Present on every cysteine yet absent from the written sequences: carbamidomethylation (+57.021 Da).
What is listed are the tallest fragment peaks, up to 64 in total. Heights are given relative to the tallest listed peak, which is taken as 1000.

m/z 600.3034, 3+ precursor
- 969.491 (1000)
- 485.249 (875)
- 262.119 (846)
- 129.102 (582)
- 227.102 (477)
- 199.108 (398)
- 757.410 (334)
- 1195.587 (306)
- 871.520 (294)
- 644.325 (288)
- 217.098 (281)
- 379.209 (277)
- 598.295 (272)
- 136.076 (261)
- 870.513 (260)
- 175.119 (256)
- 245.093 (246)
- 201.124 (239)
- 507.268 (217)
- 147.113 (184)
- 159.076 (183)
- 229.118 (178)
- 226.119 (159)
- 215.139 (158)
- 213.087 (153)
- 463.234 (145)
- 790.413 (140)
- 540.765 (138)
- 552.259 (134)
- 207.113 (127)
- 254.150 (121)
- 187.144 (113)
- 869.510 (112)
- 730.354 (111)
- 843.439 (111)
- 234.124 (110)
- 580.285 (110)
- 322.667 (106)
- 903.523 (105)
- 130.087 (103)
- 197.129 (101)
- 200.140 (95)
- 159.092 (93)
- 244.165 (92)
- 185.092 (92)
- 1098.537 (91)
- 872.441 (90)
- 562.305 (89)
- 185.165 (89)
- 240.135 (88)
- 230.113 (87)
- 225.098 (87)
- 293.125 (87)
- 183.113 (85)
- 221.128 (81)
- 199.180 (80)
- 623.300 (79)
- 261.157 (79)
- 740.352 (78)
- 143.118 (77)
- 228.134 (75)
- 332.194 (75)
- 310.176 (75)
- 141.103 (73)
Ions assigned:
  159.076 internal TG
  175.119 y1
  185.092 internal PD-28
  187.144 internal LT-28
  197.129 internal LT-18
  199.108 internal PE-28
  200.140 internal NL-28
  201.124 internal DI-28
  213.087 internal PD
  215.139 internal LT
  226.119 internal GAP
  227.102 internal PE
  228.134 internal NL
  229.118 internal DI
  230.113 internal TGA
  234.124 a2
  245.093 b2-17
  262.119 b2
  322.667 y5(2+)
  379.209 y3
  485.249 y8(2+)
  507.268 y4
  540.765 y9-18(2+)
  598.295 y10(2+)
  644.325 y5
  730.354 b14-18(2+)
  757.410 y6
  872.441 y7
  969.491 y8
  1098.537 y9
  1195.587 y10
Proposed peptide: FNLTGAPEPDIHQGFR - 99%
Mods: none; Mass error: +4.7 ppm; Precursor neutral mass: 1797.888 Da; Order not fixed by the main ion series: F1-N2, L3-A6, G14-F15
Likely also present: HSPMVASSTLDIVMANK, charge 3, m/z 600.97; its peaks: y1 147.113, b2 225.098, y2 261.157, y3 332.194, y4 463.234, b5 552.259, y5 562.305, b6 623.300, y7 790.413

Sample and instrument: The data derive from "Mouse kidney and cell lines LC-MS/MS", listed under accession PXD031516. The sample is from Mus musculus. Recorded for this sample: genotype: wild type. The protease here was trypsin. Fragmentation | HCD.